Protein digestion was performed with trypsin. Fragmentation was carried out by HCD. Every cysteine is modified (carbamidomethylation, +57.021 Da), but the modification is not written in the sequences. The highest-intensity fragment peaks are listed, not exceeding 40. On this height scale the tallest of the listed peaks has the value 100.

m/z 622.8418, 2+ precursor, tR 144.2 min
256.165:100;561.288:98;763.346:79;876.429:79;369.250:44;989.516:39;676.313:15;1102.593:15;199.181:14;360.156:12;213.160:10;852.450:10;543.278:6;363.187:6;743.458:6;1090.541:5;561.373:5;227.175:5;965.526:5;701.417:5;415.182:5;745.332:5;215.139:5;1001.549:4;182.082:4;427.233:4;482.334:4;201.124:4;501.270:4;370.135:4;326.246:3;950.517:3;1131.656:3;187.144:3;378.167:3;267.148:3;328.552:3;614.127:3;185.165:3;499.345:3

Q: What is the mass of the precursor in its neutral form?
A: It comes to 1243.669 Da, via (m/z − 1.00728) × 2.

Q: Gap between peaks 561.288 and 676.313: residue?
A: They sit 115.025 apart, and that matches aspartate (D) (residue mass 115.027).

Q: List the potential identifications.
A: {"[+43.0058]-VLLISDPTTDK": "firm, 99%"}

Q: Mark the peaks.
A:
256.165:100 [b2];561.288:98 [y5];763.346:79 [y7];876.429:79 [y8];369.250:44 [b3];989.516:39 [y9];676.313:15 [y6];1102.593:15 [y10];199.181:14 [int. LL-CO];360.156:12 [unassigned];213.160:10 [unassigned];852.450:10 [unassigned];543.278:6 [y5-H2O];363.187:6 [y3];743.458:6 [unassigned];1090.541:5 [unassigned];561.373:5 [unassigned];227.175:5 [int. LL];965.526:5 [b9-H2O];701.417:5 [unassigned];415.182:5 [int. DPTT];745.332:5 [y7-H2O];215.139:5 [unassigned];1001.549:4 [unassigned];182.082:4 [unassigned];427.233:4 [unassigned];482.334:4 [b4];201.124:4 [int. IS];501.270:4 [unassigned];370.135:4 [unassigned];326.246:3 [unassigned];950.517:3 [unassigned];1131.656:3 [unassigned];187.144:3 [unassigned];378.167:3 [unassigned];267.148:3 [unassigned];328.552:3 [unassigned];614.127:3 [unassigned];185.165:3 [unassigned];499.345:3 [unassigned]

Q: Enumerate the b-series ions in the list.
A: b2, b3 and b4.

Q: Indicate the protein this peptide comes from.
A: Insulin-degrading enzyme (IDE, P14735), residues 75 to 85.

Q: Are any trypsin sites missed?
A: The peptide contains none.